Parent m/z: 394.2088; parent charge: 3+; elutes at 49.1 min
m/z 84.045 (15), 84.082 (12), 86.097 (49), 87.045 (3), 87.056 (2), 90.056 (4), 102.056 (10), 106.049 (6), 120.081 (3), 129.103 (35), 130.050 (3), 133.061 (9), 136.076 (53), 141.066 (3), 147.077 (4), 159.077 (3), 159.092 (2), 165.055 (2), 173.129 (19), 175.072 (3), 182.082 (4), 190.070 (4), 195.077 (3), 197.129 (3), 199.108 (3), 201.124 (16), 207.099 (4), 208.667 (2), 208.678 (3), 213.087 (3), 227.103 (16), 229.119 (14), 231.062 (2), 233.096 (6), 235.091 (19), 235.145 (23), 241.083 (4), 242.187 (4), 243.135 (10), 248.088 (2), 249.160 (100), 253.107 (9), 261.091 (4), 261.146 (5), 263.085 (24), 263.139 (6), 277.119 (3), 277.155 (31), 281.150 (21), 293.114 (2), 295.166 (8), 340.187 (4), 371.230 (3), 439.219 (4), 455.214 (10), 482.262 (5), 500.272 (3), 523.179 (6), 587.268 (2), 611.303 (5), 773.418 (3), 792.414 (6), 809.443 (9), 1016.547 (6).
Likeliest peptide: EELKELKEY, probability 99%
PTMs: none
Molecular formula: C53H85N11O19
Backbone bonds with an ion: 4 of 8
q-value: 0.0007
Protein's organism: Homo sapiens
Annotation: 182.082 y1 | 439.219 y3 | 809.443 y6 | 500.272 b4 | 293.114 y2-18 | 792.414 y6-17 | 241.083 b2-18 | 482.262 b4-18 | 611.303 b5-18 | 102.056 a1 | 371.230 int(ELK) | 84.045 imm(E-18) | 84.082 imm(K-17) | 86.097 imm(L/I) | 136.076 imm(Y)

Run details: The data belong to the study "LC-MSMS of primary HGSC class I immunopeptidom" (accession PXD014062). organism=Homo sapiens. Conditions of this sample: material: ovarian tumor tissue; clinical group: high-grade serous ovarian carcinoma; extract: MHC class I immunoprecipitated peptides (W6/32). No digest: the peptides were measured without adding a protease. The instrument used was Q Exactive HF.